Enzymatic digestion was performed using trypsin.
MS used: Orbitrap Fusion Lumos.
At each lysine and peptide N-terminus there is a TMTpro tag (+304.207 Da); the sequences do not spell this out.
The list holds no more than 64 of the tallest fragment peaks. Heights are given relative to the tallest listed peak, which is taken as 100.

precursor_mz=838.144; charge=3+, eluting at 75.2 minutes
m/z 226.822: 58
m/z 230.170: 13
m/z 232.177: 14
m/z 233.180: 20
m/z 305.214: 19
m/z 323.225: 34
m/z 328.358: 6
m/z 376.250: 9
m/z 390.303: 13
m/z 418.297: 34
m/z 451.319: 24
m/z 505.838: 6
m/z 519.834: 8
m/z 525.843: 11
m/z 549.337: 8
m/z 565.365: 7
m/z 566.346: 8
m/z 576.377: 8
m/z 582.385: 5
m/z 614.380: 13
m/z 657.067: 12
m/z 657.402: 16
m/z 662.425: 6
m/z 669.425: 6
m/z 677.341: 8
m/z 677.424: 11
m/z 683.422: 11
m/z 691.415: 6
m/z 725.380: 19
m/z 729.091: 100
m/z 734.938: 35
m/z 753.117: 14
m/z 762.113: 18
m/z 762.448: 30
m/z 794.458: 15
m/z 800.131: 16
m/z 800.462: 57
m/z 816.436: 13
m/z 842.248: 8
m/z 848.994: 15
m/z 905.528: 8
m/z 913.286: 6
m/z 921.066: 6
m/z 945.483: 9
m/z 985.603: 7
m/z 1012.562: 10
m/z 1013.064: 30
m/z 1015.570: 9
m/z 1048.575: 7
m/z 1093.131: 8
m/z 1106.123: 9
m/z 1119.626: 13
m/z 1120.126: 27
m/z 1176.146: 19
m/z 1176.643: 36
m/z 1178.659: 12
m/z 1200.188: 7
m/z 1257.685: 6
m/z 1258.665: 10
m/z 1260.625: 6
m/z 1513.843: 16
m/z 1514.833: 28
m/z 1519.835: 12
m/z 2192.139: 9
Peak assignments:
ion	m/z
y(1)	451.32
y(2)	566.35
y(4)	816.44
y(5)	945.48
y(8)	1260.63
b(1)	418.30
b(4) 2+	519.83
b(5) 2+	576.38
b(7) 2+	677.42
b(8) 2+	734.94
b(10) 2+	848.99
a(1)	390.30
whole tag	305.21
Best candidate: LKGMLTTDVESYDK
How sure: 99%
Formula: C93[13C]21H189N19[15N]6O34S
Calculated monoisotopic mass: 2511.4076 Da
Bonds covered: 10 of 13
Precursor neutral mass: 2511.410 Da
Order not shown by the fragments: K2-M4, S11-Y12